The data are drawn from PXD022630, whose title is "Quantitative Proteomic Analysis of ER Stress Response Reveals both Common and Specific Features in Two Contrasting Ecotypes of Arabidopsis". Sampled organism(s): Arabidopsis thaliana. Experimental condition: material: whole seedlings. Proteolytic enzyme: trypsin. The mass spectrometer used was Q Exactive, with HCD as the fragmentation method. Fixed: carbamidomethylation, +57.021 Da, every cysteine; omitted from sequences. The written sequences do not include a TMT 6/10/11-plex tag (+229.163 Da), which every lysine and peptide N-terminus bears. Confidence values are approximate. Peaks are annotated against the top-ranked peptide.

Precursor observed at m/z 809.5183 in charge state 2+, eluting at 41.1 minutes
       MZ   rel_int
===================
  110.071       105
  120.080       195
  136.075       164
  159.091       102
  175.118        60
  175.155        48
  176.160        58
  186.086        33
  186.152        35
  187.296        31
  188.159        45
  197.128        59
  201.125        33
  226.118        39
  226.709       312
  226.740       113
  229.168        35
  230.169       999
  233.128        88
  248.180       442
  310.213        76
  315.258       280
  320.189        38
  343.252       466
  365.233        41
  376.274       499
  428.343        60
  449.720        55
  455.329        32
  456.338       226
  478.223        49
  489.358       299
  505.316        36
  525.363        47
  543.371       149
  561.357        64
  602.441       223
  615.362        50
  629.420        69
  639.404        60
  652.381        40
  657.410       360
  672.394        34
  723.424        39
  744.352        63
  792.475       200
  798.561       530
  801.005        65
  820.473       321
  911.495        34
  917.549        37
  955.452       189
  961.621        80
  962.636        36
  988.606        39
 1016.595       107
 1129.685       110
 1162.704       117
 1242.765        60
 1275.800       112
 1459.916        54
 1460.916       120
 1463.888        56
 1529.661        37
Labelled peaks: y1 +K = 376.274; y2 +L = 489.358; y3 +I = 602.441; y5 +PV = 798.561; y6 +Y = 961.621; y8 +SN = 1162.704; y9 +L = 1275.800; b1 +I = 343.252; b2 +L = 456.338; b3 +S = 543.371; b4 +N = 657.410; b5 +Y = 820.473; b7 +PV = 1016.595; b8 +I = 1129.685; b9 +L = 1242.765; b3-18 = 525.363; b4-18 = 639.404; a1 = 315.258; a2 = 428.343; a4 = 629.420; a5 = 792.475; a7 = 988.606; precursor-17^2 = 801.005; internal PV = 197.128; internal LS = 201.125; internal PVI = 310.213; internal LSNY = 478.223; imm(Y) = 136.075; intact tag = 230.169; y6 iso1 = 962.636
Ranked matches:
- ILSNYPVILK | high
Modifications: only the fixed ones; Theoretical neutral mass: 1617.0271 Da; Mass error: -3.1 ppm; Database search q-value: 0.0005; Order not shown by the fragments: P6-V7